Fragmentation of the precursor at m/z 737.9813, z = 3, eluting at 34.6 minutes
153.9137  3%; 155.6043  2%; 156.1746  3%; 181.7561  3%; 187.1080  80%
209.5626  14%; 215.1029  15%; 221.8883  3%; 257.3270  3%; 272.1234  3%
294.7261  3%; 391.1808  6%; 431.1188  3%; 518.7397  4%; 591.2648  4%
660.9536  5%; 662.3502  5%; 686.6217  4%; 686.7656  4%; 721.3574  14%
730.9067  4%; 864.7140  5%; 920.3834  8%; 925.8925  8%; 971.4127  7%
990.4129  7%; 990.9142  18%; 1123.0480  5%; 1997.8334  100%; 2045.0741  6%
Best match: DVGTDEEEETAKESTAEKDE (prob. 0.90)
Formula: C87H138N22O45
Precursor mass error: +1.5 ppm
Bonds covered: 6 of 19
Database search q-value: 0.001
From protein: Endoplasmin (HSP90B1, P14625)
Residues: 783-802
Labelled peaks: y3 391.1808, y5 591.2648, y9 2+ 518.7397, y16 2+ 920.3834, y18 1997.8334, b2 215.1029, b3 272.1234, y18-H2O 2+ 990.4129, y18-NH3 2+ 990.9142, a2 187.1080

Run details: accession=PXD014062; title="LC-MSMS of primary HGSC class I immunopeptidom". The sample analysed here came from Homo sapiens. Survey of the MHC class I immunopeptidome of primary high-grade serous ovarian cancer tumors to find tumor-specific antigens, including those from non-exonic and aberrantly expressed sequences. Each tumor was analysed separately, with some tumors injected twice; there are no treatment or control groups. Sample conditions: material: ovarian tumor tissue; clinical group: high-grade serous ovarian carcinoma; extract: MHC class I immunoprecipitated peptides (W6/32). Sample preparation did not include digestion with a protease. The experiment used Q Exactive HF as its mass spectrometer.